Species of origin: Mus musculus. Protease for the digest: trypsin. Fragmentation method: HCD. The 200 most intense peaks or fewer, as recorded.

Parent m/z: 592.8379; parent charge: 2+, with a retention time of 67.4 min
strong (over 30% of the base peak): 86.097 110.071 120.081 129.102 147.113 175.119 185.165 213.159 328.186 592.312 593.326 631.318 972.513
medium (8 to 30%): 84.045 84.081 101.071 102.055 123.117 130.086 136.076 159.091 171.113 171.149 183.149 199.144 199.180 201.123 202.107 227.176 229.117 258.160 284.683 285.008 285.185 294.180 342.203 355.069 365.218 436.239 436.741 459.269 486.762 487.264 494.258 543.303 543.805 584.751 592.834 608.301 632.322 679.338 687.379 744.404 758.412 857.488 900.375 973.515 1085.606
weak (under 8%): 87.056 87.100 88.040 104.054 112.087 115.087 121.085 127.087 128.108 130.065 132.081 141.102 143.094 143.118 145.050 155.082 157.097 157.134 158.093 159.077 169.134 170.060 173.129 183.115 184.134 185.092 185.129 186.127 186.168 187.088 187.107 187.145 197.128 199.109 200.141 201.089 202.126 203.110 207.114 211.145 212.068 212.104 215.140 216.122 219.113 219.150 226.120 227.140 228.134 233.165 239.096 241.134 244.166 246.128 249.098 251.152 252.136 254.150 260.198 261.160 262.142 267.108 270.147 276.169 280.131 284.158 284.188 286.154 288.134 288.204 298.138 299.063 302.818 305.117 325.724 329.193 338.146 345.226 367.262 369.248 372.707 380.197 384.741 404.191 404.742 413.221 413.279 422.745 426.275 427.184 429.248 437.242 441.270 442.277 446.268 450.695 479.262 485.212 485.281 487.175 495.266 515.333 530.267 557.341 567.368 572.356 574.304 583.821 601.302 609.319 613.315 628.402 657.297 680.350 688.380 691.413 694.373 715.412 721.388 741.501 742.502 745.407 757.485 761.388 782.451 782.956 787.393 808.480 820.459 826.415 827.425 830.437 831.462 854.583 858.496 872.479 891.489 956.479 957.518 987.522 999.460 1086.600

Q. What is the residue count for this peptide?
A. Residue count: 10.

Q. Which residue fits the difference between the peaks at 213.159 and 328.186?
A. Measured gap 115.027 versus residue mass 115.027: a match to aspartate (D).

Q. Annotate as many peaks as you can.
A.
y1 147.11
y2 294.18
y3 365.22
y4 494.26
y5 631.32
y6 744.40
y6 2+ 372.71
y7 857.49
y7 2+ 429.25
y8 972.51
y8 2+ 486.76
y9 1085.61
y9 2+ 543.30
b2 213.16
b3 328.19
b4 441.27
b6 691.41
b7 820.46
b8 891.49
y1-H2O 129.10
y1-NH3 130.09
y2-H2O 276.17
y5-H2O 613.32
a2 185.17
a4 413.28
precursor 2+ 592.83
int. LL-CO 199.18
int. EA 201.09
int. LD-CO 201.12
int. AF 219.11
int. LL 227.18
int. LD 229.12
int. HE-H2O 249.10
int. LH 251.15
int. HE 267.11
int. HEA 338.15
int. LDL 342.20
int. DLLH 479.26
int. HEAF 485.21
E-H2O immonium 84.05
K-NH3 immonium 84.08
L/I immonium 86.10
D immonium 88.04
E immonium 102.06
H immonium 110.07
F immonium 120.08
L/I immonium iso1 87.10
F immonium iso1 121.09
a2 iso1 186.17
int. LD-CO iso1 202.13
b3 iso1 329.19
b4 iso1 442.28
y8 2+ iso1 487.26
y4 iso1 495.27
y9 2+ iso1 543.81
y5 iso1 632.32
y6 iso1 745.41
y7 iso1 858.50
y8 iso1 973.52
y9 iso1 1086.60

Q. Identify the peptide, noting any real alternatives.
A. VLDLLHEAFK (99%)

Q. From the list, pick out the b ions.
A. b2, b3, b4, b6, b7 and b8.